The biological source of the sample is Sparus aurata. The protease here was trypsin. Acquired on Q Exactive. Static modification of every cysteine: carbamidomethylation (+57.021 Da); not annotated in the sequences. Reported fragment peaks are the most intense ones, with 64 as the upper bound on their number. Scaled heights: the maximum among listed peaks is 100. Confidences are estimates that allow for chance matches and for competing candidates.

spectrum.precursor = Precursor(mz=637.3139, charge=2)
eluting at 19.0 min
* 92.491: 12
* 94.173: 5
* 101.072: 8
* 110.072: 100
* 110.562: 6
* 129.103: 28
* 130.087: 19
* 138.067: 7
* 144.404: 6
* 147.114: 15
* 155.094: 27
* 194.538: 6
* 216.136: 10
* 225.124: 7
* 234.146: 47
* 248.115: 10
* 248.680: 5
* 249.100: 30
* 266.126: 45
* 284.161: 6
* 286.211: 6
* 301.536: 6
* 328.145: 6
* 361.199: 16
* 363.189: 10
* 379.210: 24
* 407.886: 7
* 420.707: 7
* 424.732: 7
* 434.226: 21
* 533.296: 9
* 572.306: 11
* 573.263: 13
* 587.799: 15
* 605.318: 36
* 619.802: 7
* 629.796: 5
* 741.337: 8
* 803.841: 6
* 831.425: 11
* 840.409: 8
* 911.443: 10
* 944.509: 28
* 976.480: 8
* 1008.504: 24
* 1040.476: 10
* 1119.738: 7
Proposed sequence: HQISM[+15.9949]QVAESK (confidence 99%)
Modifications: oxidation on M5; Chemical formula: C52H88N16O19S; Theoretical neutral mass: 1272.6132 Da; Matched intensity: 74%; Cleavages seen: 7 of 10; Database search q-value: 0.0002; Protein match: 1-acylglycerol-3-phosphate O-acyltransferase 3 (AGPAT3, A0A671XDA4); Organism: Sparus aurata; Measured neutral mass: 1272.613 Da
Annotated peaks: 101.072 immonium Q, 110.072 immonium H, 129.103 y1-18, 130.087 y1-17, 147.114 y1, 216.136 y2-18, 234.146 y2, 248.115 b2-18, 249.100 b2-17, 266.126 b2, 361.199 b3-18, 363.189 y3, 379.210 b3, 420.707 b7^2+, 434.226 y4, 533.296 y5, 605.318 parent-64^2+, 741.337 b6, 831.425 y8-64, 840.409 b7, 911.443 b8, 944.509 y9-64, 1008.504 y9, 1040.476 b9